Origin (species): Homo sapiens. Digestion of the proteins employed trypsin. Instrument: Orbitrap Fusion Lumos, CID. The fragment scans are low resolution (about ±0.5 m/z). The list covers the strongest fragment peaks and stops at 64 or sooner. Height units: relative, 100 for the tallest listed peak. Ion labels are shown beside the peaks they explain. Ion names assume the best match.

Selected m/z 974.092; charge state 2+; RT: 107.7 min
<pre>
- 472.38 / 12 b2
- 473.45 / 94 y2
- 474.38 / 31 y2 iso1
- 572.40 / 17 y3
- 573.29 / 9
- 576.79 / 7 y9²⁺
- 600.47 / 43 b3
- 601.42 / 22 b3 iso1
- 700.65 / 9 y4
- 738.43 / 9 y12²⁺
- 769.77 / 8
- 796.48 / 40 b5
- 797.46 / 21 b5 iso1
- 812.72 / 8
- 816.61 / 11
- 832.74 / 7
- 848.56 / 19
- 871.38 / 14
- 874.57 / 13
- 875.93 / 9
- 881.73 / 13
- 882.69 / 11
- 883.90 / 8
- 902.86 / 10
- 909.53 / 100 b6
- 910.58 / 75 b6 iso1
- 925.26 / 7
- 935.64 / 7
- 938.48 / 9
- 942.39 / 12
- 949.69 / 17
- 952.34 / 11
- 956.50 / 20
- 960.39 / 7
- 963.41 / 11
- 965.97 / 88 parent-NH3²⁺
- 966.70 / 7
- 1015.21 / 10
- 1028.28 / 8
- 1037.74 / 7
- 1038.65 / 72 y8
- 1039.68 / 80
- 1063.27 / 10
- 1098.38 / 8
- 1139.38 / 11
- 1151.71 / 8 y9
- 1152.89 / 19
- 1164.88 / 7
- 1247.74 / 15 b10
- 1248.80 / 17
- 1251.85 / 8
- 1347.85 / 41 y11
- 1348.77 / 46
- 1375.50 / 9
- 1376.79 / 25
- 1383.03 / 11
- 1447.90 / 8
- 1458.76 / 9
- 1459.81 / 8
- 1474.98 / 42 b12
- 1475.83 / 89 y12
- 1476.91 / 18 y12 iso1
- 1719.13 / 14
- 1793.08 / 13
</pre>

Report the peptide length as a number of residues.
Peptide length = 14 residues.

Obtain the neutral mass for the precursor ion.
1946.169 Da; that is (m/z − 1.00728) times 2.

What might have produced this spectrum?
[TMT6plex]-NQQPVLPAGLQVPK[TMT6plex], probability 0.99

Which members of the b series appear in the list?
b2, b3, b5, b6, b10 and b12.